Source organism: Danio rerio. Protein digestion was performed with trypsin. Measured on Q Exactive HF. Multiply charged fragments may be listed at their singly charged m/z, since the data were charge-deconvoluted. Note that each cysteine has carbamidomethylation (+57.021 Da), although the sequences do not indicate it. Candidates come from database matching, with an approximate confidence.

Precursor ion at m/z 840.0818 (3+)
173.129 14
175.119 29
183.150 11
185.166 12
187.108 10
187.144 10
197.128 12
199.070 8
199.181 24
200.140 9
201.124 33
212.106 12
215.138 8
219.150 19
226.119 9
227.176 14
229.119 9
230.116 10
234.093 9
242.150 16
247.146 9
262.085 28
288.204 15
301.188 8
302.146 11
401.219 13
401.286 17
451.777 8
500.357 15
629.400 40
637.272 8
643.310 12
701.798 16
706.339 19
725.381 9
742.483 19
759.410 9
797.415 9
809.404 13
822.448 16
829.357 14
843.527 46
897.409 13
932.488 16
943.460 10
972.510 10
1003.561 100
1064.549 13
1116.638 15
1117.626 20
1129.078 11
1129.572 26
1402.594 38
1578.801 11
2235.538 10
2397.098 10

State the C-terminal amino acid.
R (arginine).

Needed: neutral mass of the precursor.
M = (m/z − 1.00728) × 3 = 2517.224 Da.

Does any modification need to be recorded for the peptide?
No modification to report.

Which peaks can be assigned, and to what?
1003.56	y8
843.53	y7
629.40	y5
1402.59	b12
201.12	internal-LD-CO
175.12	y1
262.09	b2
1129.57	y19^2 13C
199.18	internal-LL-CO
742.48	y6
401.29	y3
701.80	b12^2
500.36	y4
1116.64	y9
288.20	y2
227.18	internal-LL
829.36	b14-H2O^2
1064.55	y18^2
197.13	internal-TL-H2O
1129.08	y19^2
1578.80	y13
972.51	y16^2
187.14	internal-TL-CO
229.12	internal-LD
234.09	a2
637.27	b11^2
215.14	internal-TL

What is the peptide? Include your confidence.
TCEALLDHGFEEICTLEVLLR 99%

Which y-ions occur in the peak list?
y1, y2, y3, y4, y5, y6, y7, y8, y9, y13, y16, y18 and y19.

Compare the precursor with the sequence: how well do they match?
Calc. m/z 840.0821, error -0.3 ppm.

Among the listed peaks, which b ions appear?
b2, b11 and b12.